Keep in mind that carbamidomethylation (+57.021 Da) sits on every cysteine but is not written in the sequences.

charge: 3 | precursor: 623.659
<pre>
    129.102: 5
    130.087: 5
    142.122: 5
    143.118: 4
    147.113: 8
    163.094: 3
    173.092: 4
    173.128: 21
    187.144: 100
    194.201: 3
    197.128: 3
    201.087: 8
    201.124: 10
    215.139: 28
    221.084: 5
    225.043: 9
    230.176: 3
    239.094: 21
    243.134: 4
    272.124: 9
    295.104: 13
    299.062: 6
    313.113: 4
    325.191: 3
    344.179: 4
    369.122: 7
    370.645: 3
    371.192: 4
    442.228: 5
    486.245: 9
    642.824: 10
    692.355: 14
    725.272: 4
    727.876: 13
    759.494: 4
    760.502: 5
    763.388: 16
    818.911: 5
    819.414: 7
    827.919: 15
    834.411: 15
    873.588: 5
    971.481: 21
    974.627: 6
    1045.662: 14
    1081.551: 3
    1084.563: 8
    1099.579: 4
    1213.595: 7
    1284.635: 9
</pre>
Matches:
1) TIEAAVAEIHAAESSLEK (0.99)
Theoretical neutral mass: 1867.9527 Da | Matched intensity: 72% | Bond coverage: 11 of 17 | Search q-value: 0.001
Assignments: y(1)-H2O = 129.10; y(1)-NH3 = 130.09; y(1) = 147.11; internal EA-CO = 173.09; internal SL-CO = 173.13; a(2) = 187.14; b(2)-H2O = 197.13; internal EA = 201.09; internal SL = 201.12; b(2) = 215.14; internal IE = 243.13; internal EAA = 272.12; b(3) = 344.18; internal EAAV = 371.19; y(9)^2+ = 486.25; y(12)^2+ = 642.82; y(6) = 692.36; y(14)^2+ = 727.88; y(7) = 763.39; y(16)-H2O^2+ = 818.91; y(16)-NH3^2+ = 819.41; y(16)^2+ = 827.92; y(8) = 834.41; y(9) = 971.48; y(10) = 1084.56; y(11) = 1213.60; y(12) = 1284.64

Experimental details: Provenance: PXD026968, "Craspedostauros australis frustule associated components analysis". The material is from Craspedostauros australis. Experimental condition: material: frustule (cell wall) extract. Digestion protease: trypsin. Acquired on Q Exactive HF.